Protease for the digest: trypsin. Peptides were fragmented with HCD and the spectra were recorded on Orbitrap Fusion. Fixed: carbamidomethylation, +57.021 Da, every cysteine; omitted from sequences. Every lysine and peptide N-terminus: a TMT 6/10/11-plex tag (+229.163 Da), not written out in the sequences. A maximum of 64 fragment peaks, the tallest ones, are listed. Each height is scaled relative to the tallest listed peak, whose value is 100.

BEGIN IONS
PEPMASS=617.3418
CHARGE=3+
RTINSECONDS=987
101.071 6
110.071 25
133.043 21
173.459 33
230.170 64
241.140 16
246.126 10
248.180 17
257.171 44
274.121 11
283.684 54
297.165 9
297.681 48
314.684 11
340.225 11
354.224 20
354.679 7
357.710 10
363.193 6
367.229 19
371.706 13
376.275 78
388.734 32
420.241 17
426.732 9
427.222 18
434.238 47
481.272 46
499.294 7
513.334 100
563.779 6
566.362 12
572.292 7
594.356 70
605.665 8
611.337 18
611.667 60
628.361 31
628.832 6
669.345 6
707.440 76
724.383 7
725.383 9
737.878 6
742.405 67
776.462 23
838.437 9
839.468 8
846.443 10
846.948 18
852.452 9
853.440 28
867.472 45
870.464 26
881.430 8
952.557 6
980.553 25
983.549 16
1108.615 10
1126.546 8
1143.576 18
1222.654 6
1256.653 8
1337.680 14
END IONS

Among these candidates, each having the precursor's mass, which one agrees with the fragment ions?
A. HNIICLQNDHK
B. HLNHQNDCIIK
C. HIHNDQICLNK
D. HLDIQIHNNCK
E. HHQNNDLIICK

The answer is A. How many b and y ions does each candidate match? 28 for A, 8 for B, 5 for C, 4 for D and 4 for E.

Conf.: confident
Matched peaks: 101.07 immonium Q, 110.07 immonium H, 133.04 immonium C(cam), 230.17 whole tag, 241.14 b2²⁺, 246.13 internal IC-CO, 257.17 y2²⁺, 274.12 internal IC, 297.68 b3²⁺, 314.68 y3²⁺, 354.22 b4²⁺, 363.19 y4-NH3²⁺, 367.23 b1, 371.71 y4²⁺, 376.28 y1, 426.73 y5-H2O²⁺, 427.22 y5-NH3²⁺, 434.24 b5²⁺, 481.27 b2, 513.33 y2, 563.78 y7-NH3²⁺, 566.36 a3, 572.29 y7²⁺, 594.36 b3, 611.34 prec-H2O³⁺, 611.67 prec-NH3³⁺, 628.36 y3, 628.83 y8²⁺, 669.35 b9²⁺, 707.44 b4, 725.38 y4-NH3, 737.88 b10²⁺, 742.41 y4, 852.45 y5-H2O, 853.44 y5-NH3, 867.47 b5, 870.46 y5, 952.56 a6, 980.55 b6, 983.55 y6, 1108.62 b7, 1126.55 y7-NH3, 1143.58 y7, 1222.65 b8, 1256.65 y8, 1337.68 b9